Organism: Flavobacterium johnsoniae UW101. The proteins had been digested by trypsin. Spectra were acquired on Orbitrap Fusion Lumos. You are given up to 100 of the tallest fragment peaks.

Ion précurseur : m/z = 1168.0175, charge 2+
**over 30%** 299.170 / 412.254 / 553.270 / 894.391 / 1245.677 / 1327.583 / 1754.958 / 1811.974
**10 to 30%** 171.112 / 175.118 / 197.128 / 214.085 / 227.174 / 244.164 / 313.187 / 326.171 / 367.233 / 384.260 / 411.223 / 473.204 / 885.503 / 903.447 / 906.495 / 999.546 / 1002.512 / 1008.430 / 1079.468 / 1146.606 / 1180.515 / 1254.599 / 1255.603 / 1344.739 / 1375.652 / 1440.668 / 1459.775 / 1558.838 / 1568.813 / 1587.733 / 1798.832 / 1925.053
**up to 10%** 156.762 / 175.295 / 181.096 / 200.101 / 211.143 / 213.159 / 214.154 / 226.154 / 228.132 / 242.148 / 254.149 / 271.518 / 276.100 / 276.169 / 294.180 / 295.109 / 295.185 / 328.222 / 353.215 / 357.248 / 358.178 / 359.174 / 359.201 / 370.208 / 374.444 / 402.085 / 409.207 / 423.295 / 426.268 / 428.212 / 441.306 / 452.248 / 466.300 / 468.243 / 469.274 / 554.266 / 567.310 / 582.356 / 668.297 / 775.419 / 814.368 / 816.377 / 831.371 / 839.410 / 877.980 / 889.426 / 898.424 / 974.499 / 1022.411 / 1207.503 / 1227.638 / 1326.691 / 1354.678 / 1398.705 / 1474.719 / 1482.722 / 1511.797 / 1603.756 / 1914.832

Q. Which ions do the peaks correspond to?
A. 175.12 y_1 +R; 553.27 y_4 +YTN; 668.30 y_5 +D; 894.39 y_7 +PE; 1008.43 y_8 +N; 1079.47 y_9 +A; 1180.52 y_10 +T; 1440.67 y_12 +IF; 1587.73 y_13 +F; 358.18 b_3 +M(ox)PL; 473.20 b_4 +D; 1798.83 y_15-CH4SO; 181.10 b_2-CH4SO; 294.18 b_3-CH4SO; 409.21 b_4-CH4SO; 831.37 b_7-CH4SO; 326.17 int. PLD

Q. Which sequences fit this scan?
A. M(ox)PLDM(ox)QFIFTANPEDYTNR
Match confidence: 0.99
Not ruled out: nothing close

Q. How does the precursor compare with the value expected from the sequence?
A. The computed m/z is 1168.0221; the error is therefore -3.9 ppm.